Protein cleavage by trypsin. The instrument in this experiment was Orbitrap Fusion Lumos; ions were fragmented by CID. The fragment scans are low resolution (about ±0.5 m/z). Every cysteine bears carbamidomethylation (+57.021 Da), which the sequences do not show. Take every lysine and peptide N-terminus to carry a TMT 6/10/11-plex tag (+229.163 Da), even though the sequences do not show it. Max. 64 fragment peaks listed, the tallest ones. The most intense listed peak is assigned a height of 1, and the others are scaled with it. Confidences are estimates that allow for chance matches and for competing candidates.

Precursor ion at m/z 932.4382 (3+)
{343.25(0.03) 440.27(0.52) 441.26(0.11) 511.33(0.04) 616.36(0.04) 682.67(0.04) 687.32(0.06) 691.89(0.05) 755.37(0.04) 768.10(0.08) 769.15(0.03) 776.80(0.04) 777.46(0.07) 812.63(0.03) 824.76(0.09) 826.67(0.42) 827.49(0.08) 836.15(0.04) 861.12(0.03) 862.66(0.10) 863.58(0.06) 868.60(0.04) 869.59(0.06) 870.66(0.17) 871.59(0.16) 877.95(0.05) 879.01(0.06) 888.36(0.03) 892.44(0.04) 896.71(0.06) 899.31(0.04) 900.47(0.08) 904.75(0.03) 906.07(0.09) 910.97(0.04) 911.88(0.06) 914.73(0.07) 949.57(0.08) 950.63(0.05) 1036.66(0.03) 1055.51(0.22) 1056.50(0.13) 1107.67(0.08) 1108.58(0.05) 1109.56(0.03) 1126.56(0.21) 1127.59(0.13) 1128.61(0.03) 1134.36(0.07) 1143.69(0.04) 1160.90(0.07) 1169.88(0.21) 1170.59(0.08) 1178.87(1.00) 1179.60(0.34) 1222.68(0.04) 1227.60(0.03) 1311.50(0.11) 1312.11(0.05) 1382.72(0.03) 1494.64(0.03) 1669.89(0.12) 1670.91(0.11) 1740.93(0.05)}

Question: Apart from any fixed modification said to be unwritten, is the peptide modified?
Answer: Yes, this peptide carries oxidation on M5.

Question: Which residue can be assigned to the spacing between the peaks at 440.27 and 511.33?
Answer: The observed gap, 71.06, agrees with the residue mass of alanine (A), 71.04.

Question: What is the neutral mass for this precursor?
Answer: Taking the proton mass 1.00728 off the m/z and then multiplying by 3 gives 2794.293 Da.

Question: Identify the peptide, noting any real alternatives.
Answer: LSTAM(ox)LSSADCSTVAGQDEDAPPAR (99%)

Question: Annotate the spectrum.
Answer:
ion	m/z
b21^2	1178.87
y4	440.27
b14-H2O^2	826.67
y10	1055.51
y11	1126.56
b21-H2O^2	1169.88
y11 iso1	1127.59
y10 iso1	1056.50
b14	1669.89
b14 iso1	1670.91
y4 iso1	441.26
b24^2	1311.50
b6 or b15-NH3^2	862.66
b9	1107.67
b7	949.57
b15	1740.93
b7 iso1	950.63
y5	511.33
b10	1222.68
y7	755.37
b11	1382.72
b8	1036.66

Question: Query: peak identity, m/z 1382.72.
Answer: The signal at m/z 1382.72 is annotated b11: the first 11 residues (LSTAMLSSADC), charge 1+.

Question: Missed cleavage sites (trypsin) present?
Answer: Zero.

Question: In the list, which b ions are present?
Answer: b7, b8, b9, b10, b11, b14, b15, b21 and b24.

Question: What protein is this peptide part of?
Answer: Amphiphysin (Amph, A0A668KM31), residues 466 to 490.